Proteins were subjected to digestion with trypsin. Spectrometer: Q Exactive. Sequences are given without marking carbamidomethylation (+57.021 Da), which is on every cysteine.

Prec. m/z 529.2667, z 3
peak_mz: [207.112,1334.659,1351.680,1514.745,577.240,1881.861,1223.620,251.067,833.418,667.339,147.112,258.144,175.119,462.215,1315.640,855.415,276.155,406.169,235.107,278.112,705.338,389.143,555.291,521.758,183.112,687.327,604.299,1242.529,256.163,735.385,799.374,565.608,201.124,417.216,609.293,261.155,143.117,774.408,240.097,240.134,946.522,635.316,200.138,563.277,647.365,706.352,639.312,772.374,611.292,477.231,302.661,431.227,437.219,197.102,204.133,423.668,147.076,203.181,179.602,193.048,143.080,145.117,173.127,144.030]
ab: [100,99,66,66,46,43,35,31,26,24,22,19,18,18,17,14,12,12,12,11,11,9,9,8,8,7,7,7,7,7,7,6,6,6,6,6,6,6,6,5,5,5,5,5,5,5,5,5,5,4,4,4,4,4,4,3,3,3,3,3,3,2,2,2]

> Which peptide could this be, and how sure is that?
- AYQNYIKKN[+0.9840]GEEK 99%

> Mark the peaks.
207.112,a2
1334.659,y11-NH3
1351.680,y11
1514.745,y12
577.240,y5
1223.620,y10
833.418,y7
667.339,y11-H2O^2+
147.112,y1
258.144,y2-H2O
462.215,y4
276.155,y2
406.169,int. YQN
235.107,b2
278.112,int. NY
705.338,y6
555.291,y9^2+
687.327,y6-H2O
417.216,y7^2+
946.522,y8

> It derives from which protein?
Neprilysin (MME, P08473), residues 661 to 673.